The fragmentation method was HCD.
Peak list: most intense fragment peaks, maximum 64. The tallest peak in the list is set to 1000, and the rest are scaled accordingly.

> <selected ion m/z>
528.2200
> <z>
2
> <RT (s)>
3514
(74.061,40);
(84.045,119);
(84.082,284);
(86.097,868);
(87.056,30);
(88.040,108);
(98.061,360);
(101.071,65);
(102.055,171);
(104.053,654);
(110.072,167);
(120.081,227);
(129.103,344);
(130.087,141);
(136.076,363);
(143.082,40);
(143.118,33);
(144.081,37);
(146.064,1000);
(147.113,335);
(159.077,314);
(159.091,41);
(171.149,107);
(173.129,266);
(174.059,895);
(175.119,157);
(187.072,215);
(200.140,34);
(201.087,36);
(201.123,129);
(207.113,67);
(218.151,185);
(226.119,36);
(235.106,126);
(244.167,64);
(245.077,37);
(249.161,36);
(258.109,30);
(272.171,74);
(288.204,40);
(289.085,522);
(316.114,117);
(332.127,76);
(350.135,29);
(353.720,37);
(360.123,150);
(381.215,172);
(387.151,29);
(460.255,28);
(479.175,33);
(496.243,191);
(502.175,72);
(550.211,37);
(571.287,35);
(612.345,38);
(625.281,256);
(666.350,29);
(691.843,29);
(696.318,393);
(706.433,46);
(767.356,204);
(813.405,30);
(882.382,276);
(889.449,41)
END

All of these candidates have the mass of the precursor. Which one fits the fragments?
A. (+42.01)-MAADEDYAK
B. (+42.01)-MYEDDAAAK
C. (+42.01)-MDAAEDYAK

C. b and y ions that find a matching peak: 7 for A, 4 for B and 11 for C.

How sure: 0.99
Assignments: 84.045 imm. E-H2O | 84.082 imm. K-NH3 | 88.040 imm. D | 102.055 imm. E | 104.053 imm. M | 129.103 y1-H2O | 130.087 y1-NH3 | 136.076 imm. Y | 143.082 internal AA | 146.064 a1 | 147.113 y1 | 159.077 internal DA-CO | 174.059 b1 | 187.072 internal DA | 200.140 y2-H2O | 201.087 internal AE | 201.123 y2-NH3 | 207.113 internal YA-CO | 218.151 y2 | 235.106 internal YA | 245.077 internal ED | 258.109 internal DAA | 289.085 b2 | 316.114 internal AED | 332.127 a3 | 350.135 internal DYA | 360.123 b3 | 381.215 y3 | 387.151 internal DAAE | 479.175 internal AEDY | 496.243 y4 | 625.281 y5 | 696.318 y6 | 767.356 y7 | 882.382 y8